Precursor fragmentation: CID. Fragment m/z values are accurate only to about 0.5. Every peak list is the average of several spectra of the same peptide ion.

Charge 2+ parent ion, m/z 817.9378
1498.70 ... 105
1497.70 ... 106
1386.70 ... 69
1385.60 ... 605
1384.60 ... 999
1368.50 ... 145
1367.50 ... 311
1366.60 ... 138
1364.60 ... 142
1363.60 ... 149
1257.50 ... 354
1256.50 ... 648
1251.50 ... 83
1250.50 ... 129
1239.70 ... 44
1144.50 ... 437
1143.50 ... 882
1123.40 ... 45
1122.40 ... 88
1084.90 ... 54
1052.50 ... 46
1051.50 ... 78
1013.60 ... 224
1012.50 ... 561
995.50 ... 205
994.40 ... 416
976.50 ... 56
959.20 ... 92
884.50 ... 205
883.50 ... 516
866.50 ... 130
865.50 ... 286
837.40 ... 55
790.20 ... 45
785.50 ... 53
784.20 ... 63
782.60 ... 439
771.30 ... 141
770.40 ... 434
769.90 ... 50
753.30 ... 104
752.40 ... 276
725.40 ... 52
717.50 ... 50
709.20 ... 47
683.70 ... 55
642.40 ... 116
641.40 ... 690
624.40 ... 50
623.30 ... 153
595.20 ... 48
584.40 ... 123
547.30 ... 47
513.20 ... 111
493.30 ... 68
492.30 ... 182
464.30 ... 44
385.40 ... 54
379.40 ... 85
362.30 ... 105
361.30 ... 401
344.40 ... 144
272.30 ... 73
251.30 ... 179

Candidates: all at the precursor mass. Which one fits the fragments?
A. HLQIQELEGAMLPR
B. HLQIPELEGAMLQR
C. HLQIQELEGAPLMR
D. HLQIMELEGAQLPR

D, peptide HLQIMELEGAQLPR. In terms of matched b and y ions, the counts are 11 for A, 8 for B, 7 for C and 23 for D.

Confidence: 99%
Peak labels:
- y2, 272.30
- y3, 385.40
- y4, 513.20
- y5, 584.40
- y6, 641.40
- y7, 770.40
- y8, 883.50
- y9, 1012.50
- y10, 1143.50
- y11, 1256.50
- y12, 1384.60
- y13, 1497.70
- b2, 251.30
- b3, 379.40
- b4, 492.30
- b5, 623.30
- b6, 752.40
- b7, 865.50
- b8, 994.40
- b9, 1051.50
- b10, 1122.40
- b11, 1250.50
- b12, 1363.60
- y11-NH3, 1239.70
- y12-H2O, 1366.60
- b3-H2O, 361.30
- b8-H2O, 976.50
- a4, 464.30
- a5, 595.20
- a7, 837.40
- b4 iso1, 493.30
- y6 iso1, 642.40
- b6 iso1, 753.30
- y7 iso1, 771.30
- b7 iso1, 866.50
- y8 iso1, 884.50
- b8 iso1, 995.50
- y9 iso1, 1013.60
- b9 iso1, 1052.50
- b10 iso1, 1123.40
- y10 iso1, 1144.50
- b11 iso1, 1251.50
- y11 iso1, 1257.50
- b12 iso1, 1364.60
- y12 iso1, 1385.60
- y13 iso1, 1498.70